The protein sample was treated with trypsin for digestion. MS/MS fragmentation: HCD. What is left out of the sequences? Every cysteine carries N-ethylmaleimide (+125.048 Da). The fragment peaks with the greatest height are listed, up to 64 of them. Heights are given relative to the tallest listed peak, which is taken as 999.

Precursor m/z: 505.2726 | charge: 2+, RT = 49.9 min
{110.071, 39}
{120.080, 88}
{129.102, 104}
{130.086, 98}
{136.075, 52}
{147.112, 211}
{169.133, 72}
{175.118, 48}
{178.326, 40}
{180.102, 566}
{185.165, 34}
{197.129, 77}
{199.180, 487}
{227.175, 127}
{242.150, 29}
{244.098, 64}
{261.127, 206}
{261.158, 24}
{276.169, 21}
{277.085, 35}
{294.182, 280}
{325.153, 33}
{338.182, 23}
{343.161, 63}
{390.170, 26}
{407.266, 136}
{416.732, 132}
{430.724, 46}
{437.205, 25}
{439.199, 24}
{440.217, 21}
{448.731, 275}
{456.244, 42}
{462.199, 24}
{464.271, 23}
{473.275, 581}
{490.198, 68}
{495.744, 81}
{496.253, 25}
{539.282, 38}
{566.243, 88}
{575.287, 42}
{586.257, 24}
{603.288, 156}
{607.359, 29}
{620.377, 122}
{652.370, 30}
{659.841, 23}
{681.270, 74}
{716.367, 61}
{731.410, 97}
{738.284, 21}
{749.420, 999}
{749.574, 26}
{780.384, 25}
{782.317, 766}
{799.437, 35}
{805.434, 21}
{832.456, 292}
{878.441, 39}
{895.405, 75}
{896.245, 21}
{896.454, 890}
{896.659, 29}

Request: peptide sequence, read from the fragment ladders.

Precursor m/z 505.2726 at 2+ works out to 1008.531 Da neutral mass.

y-ion ladder, read starting at the C-terminus, from H2O plus a proton (19.018):
y1 147.112: +128.094 = K
y2 294.182: +147.070 = F
y3 407.266: +113.084 = L/I
y5 620.377: +213.111 = tentatively G + R, or N + V, order unknown
y6 749.420: +129.043 = E
y7 896.454: +147.034 = M(+15.99)
Last y ion to MH+: 113.08 = L/I

b ions, from the N-terminus, starting at a proton (1.007):
b2 261.127: +260.120 = tentatively L/I + M(+15.99), or P + Y, order unknown
b3 390.170: +129.043 = E
b(n) 716.367: +326.197 = unidentified residues
(MH+ - H2O) less the final b ion: 275.16 = tentatively F + K, order unknown

Result: LM(ox)E[213.111 Da]LFK, incomplete where a mass is shown. L stands for leucine or isoleucine, which have the same mass.

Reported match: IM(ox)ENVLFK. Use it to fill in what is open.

- NV: calculated 213.111, observed 213.111
Its calculated mass is 1008.531 Da, and the precursor gives 1008.531.

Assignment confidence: confident
Ion assignments:
120.08,immonium F
129.10,y1-H2O
130.09,y1-NH3
147.11,y1
197.13,b2-CH4SO
261.13,b2
261.16,internal LF
276.17,y2-H2O
277.09,internal M(ox)E
294.18,y2
325.15,internal ENV-H2O
343.16,internal ENV
390.17,b3
407.27,y3
416.73,y7-CH4SO++
440.22,y7-NH3++
448.73,y7++
456.24,internal ENVL
473.28,precursor-CH4SO++
490.20,internal M(ox)ENV
539.28,b5-CH4SO
586.26,b5-NH3
620.38,y5
652.37,b6-CH4SO
716.37,b6
731.41,y6-H2O
749.42,y6
799.44,b7-CH4SO
832.46,y7-CH4SO
878.44,y7-H2O
896.45,y7